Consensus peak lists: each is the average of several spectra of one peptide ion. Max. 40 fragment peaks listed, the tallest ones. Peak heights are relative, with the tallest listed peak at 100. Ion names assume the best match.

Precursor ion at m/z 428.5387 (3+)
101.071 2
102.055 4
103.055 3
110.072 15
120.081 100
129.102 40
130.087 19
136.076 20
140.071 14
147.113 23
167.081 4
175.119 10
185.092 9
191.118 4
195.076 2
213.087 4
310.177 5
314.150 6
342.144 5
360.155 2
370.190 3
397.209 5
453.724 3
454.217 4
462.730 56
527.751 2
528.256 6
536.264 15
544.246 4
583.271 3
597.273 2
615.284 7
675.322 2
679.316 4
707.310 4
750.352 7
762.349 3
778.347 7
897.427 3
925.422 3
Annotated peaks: E immonium 102.055, F immonium 120.081, y1-H2O 129.102, y1-NH3 130.087, Y immonium 136.076, y1 147.113, a2 185.092, b2-H2O 195.076, b2 213.087, y2 310.177, b3-H2O 342.144, b3 360.155, y6^2 370.190, y3 397.209, y8-H2O^2 453.724, y8-NH3^2 454.217, y8^2 462.730, y9-NH3^2 527.751, y9^2 536.264, y5 583.271
Candidate: E(pyro)TFANRGESYK 99%
Mods: cyclisation to pyroglutamate on E1; Molecular formula: C56H82N16O19; Monoisotopic mass: 1282.5942 Da; Source protein: Threonine--tRNA ligase (thrS, P0A8M3); Location: 146-156; Organism: Escherichia coli; Order taken from the database: E1-T2, A4-N5, G7-E8

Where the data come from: The biological material was derived from Escherichia coli. Acquired with HCD fragmentation.